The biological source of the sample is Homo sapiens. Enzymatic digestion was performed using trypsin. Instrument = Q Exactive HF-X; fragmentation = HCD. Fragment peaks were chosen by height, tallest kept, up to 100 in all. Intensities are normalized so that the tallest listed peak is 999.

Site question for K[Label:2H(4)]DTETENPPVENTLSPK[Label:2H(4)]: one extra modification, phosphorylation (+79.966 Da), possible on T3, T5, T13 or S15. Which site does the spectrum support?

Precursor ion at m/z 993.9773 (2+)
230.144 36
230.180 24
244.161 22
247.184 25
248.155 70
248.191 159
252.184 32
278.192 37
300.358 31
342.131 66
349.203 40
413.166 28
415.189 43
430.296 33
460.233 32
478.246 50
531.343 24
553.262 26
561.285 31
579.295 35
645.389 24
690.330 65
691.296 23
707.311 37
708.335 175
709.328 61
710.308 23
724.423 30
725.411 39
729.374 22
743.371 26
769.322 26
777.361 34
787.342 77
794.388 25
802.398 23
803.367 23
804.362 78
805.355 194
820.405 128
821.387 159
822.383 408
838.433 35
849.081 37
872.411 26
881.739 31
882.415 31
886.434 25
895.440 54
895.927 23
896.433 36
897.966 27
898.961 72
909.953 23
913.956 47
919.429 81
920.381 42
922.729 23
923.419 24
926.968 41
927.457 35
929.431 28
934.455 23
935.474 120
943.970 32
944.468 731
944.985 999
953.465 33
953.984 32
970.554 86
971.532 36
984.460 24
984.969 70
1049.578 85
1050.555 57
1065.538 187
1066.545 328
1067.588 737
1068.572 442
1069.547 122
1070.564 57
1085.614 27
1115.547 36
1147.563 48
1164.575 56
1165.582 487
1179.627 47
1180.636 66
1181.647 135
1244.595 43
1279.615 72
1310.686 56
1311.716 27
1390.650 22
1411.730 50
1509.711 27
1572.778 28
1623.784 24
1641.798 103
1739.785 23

The site is S15, and the peptide is written K[Label:2H(4)]DTETENPPVENTLS[Phospho]PK[Label:2H(4)]. Putting the modification on S15 matches y_3 at 415.189 and b_14 at 1572.778; putting it on T13 does not. It is S15, and not T5, that fits b_6 at 708.335, b_7 at 822.383 and y_10 at 1165.582. b_6 at 708.335, b_7 at 822.383 and y_10 at 1165.582 can be explained by S15 but not by T3.

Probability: 0.99
Fragment matches:
b_2-H2O: 230.144
y_2-H2O: 230.180
b_2: 248.155
y_2: 248.191
b_3: 349.203
y_3: 415.189
y_4-H3PO4: 430.296
b_4-H2O: 460.233
b_4: 478.246
y_5-H3PO4: 531.343
b_5-H2O: 561.285
b_5: 579.295
y_6-H3PO4: 645.389
b_6-H2O: 690.330
b_6: 708.335
y_6: 743.371
a_7: 794.388
b_7-H2O: 804.362
b_7-NH3: 805.355
b_15-H3PO4++: 821.387
b_7: 822.383
y_7: 872.411
b_8: 919.429
precursor-H3PO4++: 944.985
y_8-H2O: 953.465
y_9-H3PO4: 970.554
precursor-H2O++: 984.969
y_10-H3PO4: 1067.588
b_10: 1115.547
y_10-H2O: 1147.563
y_10: 1165.582
y_11-H3PO4: 1181.647
b_11: 1244.595
y_11: 1279.615
y_12-H3PO4: 1310.686
y_12-H2O: 1390.650
y_13-H3PO4: 1411.730
y_13: 1509.711
b_14: 1572.778
b_15-H3PO4: 1641.798
b_15: 1739.785